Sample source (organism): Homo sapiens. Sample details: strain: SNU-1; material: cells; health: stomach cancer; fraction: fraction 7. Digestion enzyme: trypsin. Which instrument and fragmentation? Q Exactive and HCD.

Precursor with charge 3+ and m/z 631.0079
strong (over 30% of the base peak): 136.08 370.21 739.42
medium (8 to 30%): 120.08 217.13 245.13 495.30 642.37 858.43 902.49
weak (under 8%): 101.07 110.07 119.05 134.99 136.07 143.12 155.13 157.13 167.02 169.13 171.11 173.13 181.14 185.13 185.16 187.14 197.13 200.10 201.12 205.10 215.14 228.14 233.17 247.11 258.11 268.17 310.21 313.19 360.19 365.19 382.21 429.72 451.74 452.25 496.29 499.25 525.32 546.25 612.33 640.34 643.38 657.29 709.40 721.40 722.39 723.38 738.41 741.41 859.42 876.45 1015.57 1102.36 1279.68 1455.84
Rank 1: LAQEGIYTLYPFINSR[+6.0201], probability 0.99
Modifications: a heavy SILAC label on R16 | Molecular formula: C82[13C]6H133N21O25 | Calculated monoisotopic mass: 1889.9983 Da | Intensity explained: 80% | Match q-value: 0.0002 | Protein match: RNA cytosine C(5)-methyltransferase NSUN2 (NSUN2, Q08J23) | Protein positions: 603-618 | Species: Homo sapiens | Observed mass: 1890.002 Da | Order not shown by the fragments: L1-A2, E4-G5, Y7-T8
Fragment annotation: 739.42 y_6, 136.08 immonium Y, 370.21 y_6++, 642.37 y_5, 495.30 y_4, 120.08 immonium F, 217.13 int(PF-CO), 902.49 y_7, 245.13 int(PF), 858.43 b_8-H2O, 101.07 immonium Q, 197.13 int(TL-H2O), 181.14 y_1, 612.33 b_6, 382.21 y_3, 722.39 y_6-NH3, 1279.68 y_10, 157.13 a_2, 185.13 b_2, 876.45 b_8, 451.74 y_7++, 859.42 b_8-NH3, 313.19 b_3, 187.14 int(TL-CO), 499.25 b_5, 365.19 y_3-NH3, 1015.57 y_8, 143.12 int(GI-CO), 228.14 int(IN), 258.11 int(QE), 215.14 int(TL), 200.10 int(AQ), 268.17 y_2, 721.40 y_6-H2O, 640.34 y_10++, 171.11 int(GI)